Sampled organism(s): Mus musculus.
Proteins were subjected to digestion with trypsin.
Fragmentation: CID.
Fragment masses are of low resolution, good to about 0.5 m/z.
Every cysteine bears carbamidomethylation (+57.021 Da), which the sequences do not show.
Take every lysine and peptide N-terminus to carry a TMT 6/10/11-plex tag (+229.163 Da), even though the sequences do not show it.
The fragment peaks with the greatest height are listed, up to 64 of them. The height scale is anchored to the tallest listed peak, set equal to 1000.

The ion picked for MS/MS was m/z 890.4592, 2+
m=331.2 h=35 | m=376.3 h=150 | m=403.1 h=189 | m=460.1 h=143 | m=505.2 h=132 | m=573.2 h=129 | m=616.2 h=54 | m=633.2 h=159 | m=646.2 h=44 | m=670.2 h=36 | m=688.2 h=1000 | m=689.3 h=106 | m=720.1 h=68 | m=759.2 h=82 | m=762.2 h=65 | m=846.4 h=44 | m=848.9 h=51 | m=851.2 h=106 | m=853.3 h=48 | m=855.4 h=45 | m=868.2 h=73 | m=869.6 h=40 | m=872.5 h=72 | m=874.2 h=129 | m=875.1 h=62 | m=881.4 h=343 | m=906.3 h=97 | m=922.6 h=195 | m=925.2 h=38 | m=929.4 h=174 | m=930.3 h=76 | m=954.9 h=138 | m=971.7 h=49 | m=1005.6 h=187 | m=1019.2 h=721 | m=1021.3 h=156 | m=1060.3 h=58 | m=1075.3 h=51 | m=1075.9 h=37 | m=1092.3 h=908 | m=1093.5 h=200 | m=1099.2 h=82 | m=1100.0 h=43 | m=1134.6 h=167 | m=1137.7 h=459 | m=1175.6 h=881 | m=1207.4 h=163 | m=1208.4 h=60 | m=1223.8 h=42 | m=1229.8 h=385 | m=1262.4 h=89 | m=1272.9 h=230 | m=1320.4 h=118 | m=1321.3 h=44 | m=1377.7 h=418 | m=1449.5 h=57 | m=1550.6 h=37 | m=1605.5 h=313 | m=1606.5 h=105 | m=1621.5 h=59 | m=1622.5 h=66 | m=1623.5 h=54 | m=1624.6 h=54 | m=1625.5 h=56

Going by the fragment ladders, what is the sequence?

A precursor at m/z 890.4592 with charge 2+ means a neutral mass of 1778.904 Da.

y series, read from the C-terminus, beginning at water plus a proton (19.018):
y ion 403.1: +384.1 = a gap (residues unknown)
y ion 646.2: +243.1 = a mass that would fit D + Q, or E + N, or G + W, or R + S
y ion 759.2: +113.0 = L/I
y ion 906.3: +147.1 = F
y ion 1092.3: +186.0 = W
y ion 1207.4: +115.1 = D
y ion 1320.4: +113.0 = L/I
y ion 1449.5: +129.1 = E
End of the y ladder to MH+: 330.4 = T with the terminal +229.16

b ions read from the N-terminal end; the starting point is a proton (1.007):
b1 331.2: +330.2 = T with the terminal +229.16
b2 460.1: +128.9 = E
b3 573.2: +113.1 = L/I
b4 688.2: +115.0 = D
b5 874.2: +186.0 = W
b6 1021.3: +147.1 = F
b7 1134.6: +113.3 = L/I
b8 1262.4: +127.8 = Q
b9 1377.7: +115.3 = D
b11 1605.5: +227.8 = a mass that would fit D + L/I, or E + V, or M + P, or N + N
From the end of the b ladder to the whole peptide (MH+, less water): 156.4 = R

These singly charged ions give only part of the sequence: TELDWFLQD<gap 227.8>R. Read L as L or I.

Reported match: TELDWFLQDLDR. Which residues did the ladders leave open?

227.8 = LD (calculated 228.111)
Whole peptide: calculated 1778.904 Da, measured 1778.904.

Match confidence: 0.99
Identified fragments:
b4	688.2
y8	1092.3
b9	1377.7
prec-H2O²⁺	881.4
b11	1605.5
y8 M+1	1093.5
y3	403.1
b7	1134.6
y9	1207.4
b6	1021.3
b2	460.1
b3	573.2
b5	874.2
y10	1320.4
b4 M+1	689.3
b11 M+1	1606.5
y7	906.3
b8	1262.4
y6	759.2
b5 M+1	875.1
y9 M+1	1208.4
y11	1449.5
y8-NH3	1075.3
y10 M+1	1321.3
y5	646.2
a5	846.4
b4-H2O	670.2
b1	331.2